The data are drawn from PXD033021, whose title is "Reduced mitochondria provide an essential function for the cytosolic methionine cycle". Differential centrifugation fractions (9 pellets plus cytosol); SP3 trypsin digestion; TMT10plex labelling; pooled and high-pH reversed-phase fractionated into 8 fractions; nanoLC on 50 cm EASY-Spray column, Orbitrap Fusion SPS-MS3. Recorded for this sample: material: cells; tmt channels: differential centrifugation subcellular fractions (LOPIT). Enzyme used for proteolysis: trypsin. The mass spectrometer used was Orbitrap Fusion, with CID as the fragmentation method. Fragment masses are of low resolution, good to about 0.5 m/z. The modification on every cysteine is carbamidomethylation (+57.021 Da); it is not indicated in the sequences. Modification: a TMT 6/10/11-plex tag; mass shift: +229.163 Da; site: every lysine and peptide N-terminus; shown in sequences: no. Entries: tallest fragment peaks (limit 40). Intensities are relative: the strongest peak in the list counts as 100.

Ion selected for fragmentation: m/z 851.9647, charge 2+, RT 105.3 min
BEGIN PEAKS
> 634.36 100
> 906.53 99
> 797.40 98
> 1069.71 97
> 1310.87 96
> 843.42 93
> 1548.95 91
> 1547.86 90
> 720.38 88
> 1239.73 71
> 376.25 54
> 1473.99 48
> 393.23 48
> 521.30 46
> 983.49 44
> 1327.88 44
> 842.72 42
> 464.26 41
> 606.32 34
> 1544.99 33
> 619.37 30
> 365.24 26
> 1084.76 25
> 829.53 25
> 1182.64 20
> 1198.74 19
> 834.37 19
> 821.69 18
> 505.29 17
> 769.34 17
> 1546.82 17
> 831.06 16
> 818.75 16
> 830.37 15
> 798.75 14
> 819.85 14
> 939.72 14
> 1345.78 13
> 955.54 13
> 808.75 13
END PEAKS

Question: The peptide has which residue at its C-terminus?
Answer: Residue: lysine (K).

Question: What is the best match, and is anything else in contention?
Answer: YAGLYWTNEK
P(correct): 99%

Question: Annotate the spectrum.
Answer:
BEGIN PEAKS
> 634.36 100 [b4]
> 906.53 99 [y5]
> 797.40 98 [b5]
> 1069.71 97 [y6]
> 1310.87 96 [y9]
> 843.42 93 [precursor-H2O^2+]
> 1548.95 91 [n/a]
> 1547.86 90 [n/a]
> 720.38 88 [y4]
> 1239.73 71 [y8]
> 376.25 54 [y1]
> 1473.99 48 [n/a]
> 393.23 48 [b1]
> 521.30 46 [b3]
> 983.49 44 [b6]
> 1327.88 44 [n/a]
> 842.72 42 [n/a]
> 464.26 41 [b2]
> 606.32 34 [n/a]
> 1544.99 33 [n/a]
> 619.37 30 [y3]
> 365.24 26 [a1]
> 1084.76 25 [b7]
> 829.53 25 [n/a]
> 1182.64 20 [y7]
> 1198.74 19 [b8]
> 834.37 19 [n/a]
> 821.69 18 [n/a]
> 505.29 17 [y2]
> 769.34 17 [n/a]
> 1546.82 17 [n/a]
> 831.06 16 [n/a]
> 818.75 16 [n/a]
> 830.37 15 [n/a]
> 798.75 14 [n/a]
> 819.85 14 [n/a]
> 939.72 14 [n/a]
> 1345.78 13 [n/a]
> 955.54 13 [a6]
> 808.75 13 [n/a]
END PEAKS

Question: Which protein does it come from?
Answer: DNA polymerase (PAPYR_2300, A0ABQ8UT51), residues 787 to 796.